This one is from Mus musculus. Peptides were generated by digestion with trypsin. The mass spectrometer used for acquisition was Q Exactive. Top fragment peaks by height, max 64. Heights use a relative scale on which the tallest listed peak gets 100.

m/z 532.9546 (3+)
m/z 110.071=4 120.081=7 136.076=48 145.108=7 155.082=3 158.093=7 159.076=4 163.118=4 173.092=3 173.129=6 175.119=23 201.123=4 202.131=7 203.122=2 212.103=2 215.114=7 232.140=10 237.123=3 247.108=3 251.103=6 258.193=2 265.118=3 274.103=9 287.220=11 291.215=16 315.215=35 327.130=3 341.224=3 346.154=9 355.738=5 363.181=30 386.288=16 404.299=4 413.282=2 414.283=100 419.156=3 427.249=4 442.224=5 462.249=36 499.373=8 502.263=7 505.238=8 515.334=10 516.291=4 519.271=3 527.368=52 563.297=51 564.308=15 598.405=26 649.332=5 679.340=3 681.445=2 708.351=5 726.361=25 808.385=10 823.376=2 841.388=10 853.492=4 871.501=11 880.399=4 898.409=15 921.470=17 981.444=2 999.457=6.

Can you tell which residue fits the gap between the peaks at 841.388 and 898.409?
Gap of 57.021 observed, consistent with residue mass 57.021 for glycine (G).

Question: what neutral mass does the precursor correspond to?
First m/z − 1.00728, then × 3: 1595.842 Da.

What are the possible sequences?
(itraq4)-GIVIATGDYTVMGR (very high, 99%)

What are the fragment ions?
b3 (414.283), b4 (527.368), y5 (563.297), immonium Y (136.076), y4 (462.249), b2 (315.215), y3 (363.181), b5 (598.405), y6 (726.361), y1 (175.119), a3 (386.288), y8 (898.409), b8 (871.501), a2 (287.220), y7 (841.388), y2 (232.140), int(TGD) (274.103), y3-NH3 (346.154), a4 (499.373), intact tag (145.108), y1-NH3 (158.093), y2-NH3 (215.114), b1 (202.131), int(TV-CO) (173.129), y9 (999.457), y6-H2O (708.351), y8-H2O (880.399), int(TV) (201.123), int(TG) (159.076), b8-H2O (853.492), int(YT) (265.118), int(YT-CO) (237.123), int(AT-H2O) (155.082), int(YT-H2O) (247.108), int(AT) (173.092), b6-H2O (681.445), y9-H2O (981.444), y7-H2O (823.376)

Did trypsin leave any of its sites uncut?
Missed sites: 0.

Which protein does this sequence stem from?
Sodium/potassium-transporting ATPase subunit alpha-4 (Atp1a4, Q9WV27), residues 266 to 279.